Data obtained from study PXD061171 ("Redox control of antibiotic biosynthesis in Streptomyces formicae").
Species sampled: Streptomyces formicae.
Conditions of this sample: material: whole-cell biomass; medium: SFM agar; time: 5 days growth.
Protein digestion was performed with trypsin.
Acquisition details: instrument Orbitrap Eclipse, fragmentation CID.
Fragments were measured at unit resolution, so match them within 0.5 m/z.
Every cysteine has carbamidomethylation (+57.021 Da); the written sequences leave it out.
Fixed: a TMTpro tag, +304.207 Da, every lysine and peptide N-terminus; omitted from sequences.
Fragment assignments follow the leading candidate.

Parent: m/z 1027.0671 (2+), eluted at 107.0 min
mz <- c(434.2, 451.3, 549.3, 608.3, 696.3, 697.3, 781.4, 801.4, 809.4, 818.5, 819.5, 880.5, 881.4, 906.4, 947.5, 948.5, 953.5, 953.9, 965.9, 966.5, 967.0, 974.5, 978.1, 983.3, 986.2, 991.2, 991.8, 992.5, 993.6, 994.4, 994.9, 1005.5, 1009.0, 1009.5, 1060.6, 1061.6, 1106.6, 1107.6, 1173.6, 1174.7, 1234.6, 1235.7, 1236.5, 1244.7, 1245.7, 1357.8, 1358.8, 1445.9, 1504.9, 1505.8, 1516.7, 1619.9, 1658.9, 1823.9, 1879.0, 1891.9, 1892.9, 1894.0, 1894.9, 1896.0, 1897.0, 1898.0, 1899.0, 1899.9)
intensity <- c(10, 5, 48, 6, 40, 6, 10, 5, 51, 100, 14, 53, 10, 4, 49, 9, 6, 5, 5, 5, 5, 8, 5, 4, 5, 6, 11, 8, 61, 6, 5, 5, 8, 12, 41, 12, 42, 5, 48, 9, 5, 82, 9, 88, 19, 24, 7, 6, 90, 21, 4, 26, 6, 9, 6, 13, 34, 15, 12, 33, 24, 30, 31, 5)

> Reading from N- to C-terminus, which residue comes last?
Arginine (R)

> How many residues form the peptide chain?
16 amino acid residues.

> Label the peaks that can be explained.
m/z 608.3: y_6
m/z 818.5: y_8
m/z 947.5: y_9
m/z 1060.6: y_10
m/z 1173.6: y_11
m/z 1244.7: y_12
m/z 1357.8: y_13
m/z 1504.9: y_14
m/z 1619.9: y_15
m/z 434.2: b_1
m/z 549.3: b_2
m/z 696.3: b_3
m/z 809.4: b_4
m/z 880.5: b_5
m/z 993.6: b_6
m/z 1106.6: b_7
m/z 1235.7: b_8
m/z 1445.9: b_10
m/z 1516.7: b_11
m/z 1658.9: b_13
m/z 1879.0: b_15
m/z 781.4: a_4
m/z 697.3: b_3 isotope
m/z 819.5: y_8 isotope
m/z 881.4: b_5 isotope
m/z 948.5: y_9 isotope
m/z 994.4: b_6 isotope
m/z 1061.6: y_10 isotope
m/z 1107.6: b_7 isotope
m/z 1174.7: y_11 isotope
m/z 1245.7: y_12 isotope
m/z 1358.8: y_13 isotope
m/z 1505.8: y_14 isotope

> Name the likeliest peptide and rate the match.
EDFIALLEPIAAAGYR (very high, 99%)

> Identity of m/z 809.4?
The m/z 809.4 peak is b_4, meaning the first 4 residues (EDFI), charge 1+.